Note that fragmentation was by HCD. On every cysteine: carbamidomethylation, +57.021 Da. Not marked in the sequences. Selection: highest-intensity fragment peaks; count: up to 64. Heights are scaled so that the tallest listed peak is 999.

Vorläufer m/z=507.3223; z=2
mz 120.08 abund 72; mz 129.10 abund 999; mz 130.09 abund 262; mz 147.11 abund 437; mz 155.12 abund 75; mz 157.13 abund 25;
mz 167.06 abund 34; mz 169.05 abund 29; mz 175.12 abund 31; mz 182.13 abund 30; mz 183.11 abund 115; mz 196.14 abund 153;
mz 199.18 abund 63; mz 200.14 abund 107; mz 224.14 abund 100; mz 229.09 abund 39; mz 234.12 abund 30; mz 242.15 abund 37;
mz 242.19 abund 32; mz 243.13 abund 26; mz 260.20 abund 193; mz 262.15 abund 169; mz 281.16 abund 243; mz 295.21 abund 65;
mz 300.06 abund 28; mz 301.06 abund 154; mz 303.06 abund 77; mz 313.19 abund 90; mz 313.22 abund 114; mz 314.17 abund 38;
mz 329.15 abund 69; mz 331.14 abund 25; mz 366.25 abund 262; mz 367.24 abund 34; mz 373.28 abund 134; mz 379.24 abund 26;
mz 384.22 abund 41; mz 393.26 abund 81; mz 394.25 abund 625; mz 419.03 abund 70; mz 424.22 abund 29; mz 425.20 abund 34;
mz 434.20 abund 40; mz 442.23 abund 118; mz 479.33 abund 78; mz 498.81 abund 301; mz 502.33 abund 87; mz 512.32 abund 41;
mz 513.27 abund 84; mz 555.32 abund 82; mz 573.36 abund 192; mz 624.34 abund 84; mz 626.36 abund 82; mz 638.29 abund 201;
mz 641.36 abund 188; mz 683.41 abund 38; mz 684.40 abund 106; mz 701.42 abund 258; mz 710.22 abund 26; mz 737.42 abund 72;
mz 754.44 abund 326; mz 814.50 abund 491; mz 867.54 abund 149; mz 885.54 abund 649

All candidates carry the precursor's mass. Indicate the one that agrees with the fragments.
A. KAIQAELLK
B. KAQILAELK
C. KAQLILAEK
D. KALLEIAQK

A
b and y ions matched to peaks: 14 for A, 8 for B, 6 for C and 7 for D.

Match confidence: 99%
Labelled peaks:
mz,ion
129.10,y1-H2O
885.54,y8
814.50,y7
147.11,y1
754.44,b7
498.81,p-NH3++
130.09,y1-NH3
701.42,y6
260.20,y2
573.36,y5
641.36,b6
867.54,b8
373.28,y3
442.23,internal IQAE
183.11,b2-NH3
313.22,b3
200.14,b2
684.40,y6-NH3
313.19,internal AIQ
502.33,y4
624.34,b6-NH3
737.42,b7-NH3
329.15,internal QAE
295.21,b3-H2O
384.22,internal AIQA
512.32,b5
314.17,internal AEL
683.41,y6-H2O
242.15,internal IQ
242.19,y2-H2O
182.13,b2-H2O
243.13,internal EL